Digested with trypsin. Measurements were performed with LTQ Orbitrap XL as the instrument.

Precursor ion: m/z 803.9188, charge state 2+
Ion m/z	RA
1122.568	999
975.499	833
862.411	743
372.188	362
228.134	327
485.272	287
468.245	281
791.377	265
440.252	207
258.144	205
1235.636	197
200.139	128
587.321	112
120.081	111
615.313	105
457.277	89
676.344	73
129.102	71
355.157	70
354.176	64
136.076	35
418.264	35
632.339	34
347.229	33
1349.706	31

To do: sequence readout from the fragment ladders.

The neutral mass of the precursor (m/z 803.9188, 2+) is 1605.823 Da.

y series, reading in from the C-terminus, initial value water plus a proton (19.018):
y? 347.229: +328.211 = residues not identified by this step
y? 418.264: +71.035 = A
y? 676.344: +258.080 = tentatively E + E
y? 791.377: +115.033 = D
y? 862.411: +71.034 = A
y? 975.499: +113.088 = L/I
y? 1122.568: +147.069 = F
y? 1235.636: +113.068 = L/I
Beyond the last y ion, up to the whole peptide (MH+): 371.19 = residues not identified by this step

b ladder as read from the N-terminus, with a proton (1.007) as the base:
b? 258.144: +257.137 = perhaps E + K, or R + T (order unknown)
b? 372.188: +114.044 = N
b? 485.272: +113.084 = L/I
b? 632.339: +147.067 = F

Partial sequence: [gap 257.137]NLFLAD[gap 258.080]A[gap 328.211]. I and L are not distinguished.

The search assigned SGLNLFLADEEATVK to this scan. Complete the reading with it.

257.137 Da is SGL, whose residues add up to 257.138.
258.080 Da is EE, whose residues add up to 258.085.
328.211 Da is TVK, whose residues add up to 328.211.
Calculated mass 1605.825 Da; observed 1605.823 Da.

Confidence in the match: 0.99
What each peak is: {"immonium F": 120.081, "y1-H2O": 129.102, "int(LN-CO)": 200.139, "int(LN)": 228.134, "b3": 258.144, "y3": 347.229, "b4-H2O": 354.176, "b4-NH3": 355.157, "b4": 372.188, "y4": 418.264, "a5": 457.277, "b5-NH3": 468.245, "b5": 485.272, "b6-NH3": 615.313, "b6": 632.339, "y6": 676.344, "y7": 791.377, "y8": 862.411, "y9": 975.499, "y10": 1122.568, "y11": 1235.636, "y12": 1349.706}